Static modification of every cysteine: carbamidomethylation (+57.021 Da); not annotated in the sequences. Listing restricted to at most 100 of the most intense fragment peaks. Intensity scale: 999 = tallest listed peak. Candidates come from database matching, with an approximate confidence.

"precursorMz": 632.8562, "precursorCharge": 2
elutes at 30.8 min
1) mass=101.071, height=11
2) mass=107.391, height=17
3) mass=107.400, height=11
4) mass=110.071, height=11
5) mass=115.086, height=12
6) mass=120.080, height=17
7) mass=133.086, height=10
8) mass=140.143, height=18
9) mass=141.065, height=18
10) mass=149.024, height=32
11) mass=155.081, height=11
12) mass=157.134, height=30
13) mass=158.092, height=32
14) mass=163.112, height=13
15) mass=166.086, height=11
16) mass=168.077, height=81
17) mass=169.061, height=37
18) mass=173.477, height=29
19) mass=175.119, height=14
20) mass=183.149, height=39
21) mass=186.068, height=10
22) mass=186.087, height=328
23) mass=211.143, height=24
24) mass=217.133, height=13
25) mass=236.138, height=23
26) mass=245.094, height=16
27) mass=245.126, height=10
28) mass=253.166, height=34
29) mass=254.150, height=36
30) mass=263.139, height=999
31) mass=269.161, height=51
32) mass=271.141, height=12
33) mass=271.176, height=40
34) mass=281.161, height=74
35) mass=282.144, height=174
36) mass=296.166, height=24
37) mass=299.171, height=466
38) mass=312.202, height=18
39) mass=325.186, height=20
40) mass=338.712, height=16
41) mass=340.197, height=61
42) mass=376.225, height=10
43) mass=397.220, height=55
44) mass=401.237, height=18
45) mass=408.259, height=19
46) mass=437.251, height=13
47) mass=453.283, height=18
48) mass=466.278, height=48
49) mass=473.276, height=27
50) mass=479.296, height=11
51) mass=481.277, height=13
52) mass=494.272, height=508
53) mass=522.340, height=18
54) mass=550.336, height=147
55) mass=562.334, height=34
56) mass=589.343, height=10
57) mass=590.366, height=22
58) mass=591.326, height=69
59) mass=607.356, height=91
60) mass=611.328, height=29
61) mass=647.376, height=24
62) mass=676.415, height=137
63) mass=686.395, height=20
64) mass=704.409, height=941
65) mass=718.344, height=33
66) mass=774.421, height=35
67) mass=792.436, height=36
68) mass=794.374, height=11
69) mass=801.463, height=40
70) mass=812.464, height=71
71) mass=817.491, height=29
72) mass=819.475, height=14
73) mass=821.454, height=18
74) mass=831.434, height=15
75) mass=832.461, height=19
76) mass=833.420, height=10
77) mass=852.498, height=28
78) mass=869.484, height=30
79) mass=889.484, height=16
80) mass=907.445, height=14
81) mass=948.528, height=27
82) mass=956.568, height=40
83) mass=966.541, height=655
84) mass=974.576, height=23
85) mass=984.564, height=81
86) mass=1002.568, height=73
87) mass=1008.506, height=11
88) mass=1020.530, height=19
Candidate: QGIPGPK[+114.0429]PLPF
Est. probability: 99%
Precursor mass error: +0.2 ppm
Observed mass: 1263.698 Da
Residues whose order the peaks leave open: Q1-G2, P6-K7
Annotation: a1 at 101.071, imm. F at 120.080, int. PG at 155.081, a2 at 158.092, y1 at 166.086, b2-H2O at 168.077, b2-NH3 at 169.061, int. IP-CO at 183.149, b2 at 186.087, int. IP at 211.143, y2-H2O at 245.126, y2 at 263.139, a3 at 271.176, b3-H2O at 281.161, b3-NH3 at 282.144, b3 at 299.171, int. PK[+114.0429]-CO at 312.202, int. GIPG at 325.186, int. PK[+114.0429] at 340.197, y3 at 376.225, int. GPK[+114.0429] at 397.220, int. PK[+114.0429]P at 437.251, int. K[+114.0429]PL at 453.283, y4 at 473.276, int. PGPK[+114.0429] at 494.272, int. PK[+114.0429]PL at 550.336, int. PGPK[+114.0429]P at 591.326, int. PGPK[+114.0429]PL at 704.409, b7-H2O at 774.421, b7 at 792.436, y6 at 812.464, y7 at 869.484, b8 at 889.484, y8 at 966.541, a9 at 974.576, b9-H2O at 984.564, b9 at 1002.568

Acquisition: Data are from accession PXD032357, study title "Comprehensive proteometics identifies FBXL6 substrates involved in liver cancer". The origin of the sample is Mus musculus. The sample: material: liver tissue; health: tumour-adjacent tissue. Digested with trypsin. Mass spectrometer Orbitrap Fusion, fragmentation HCD.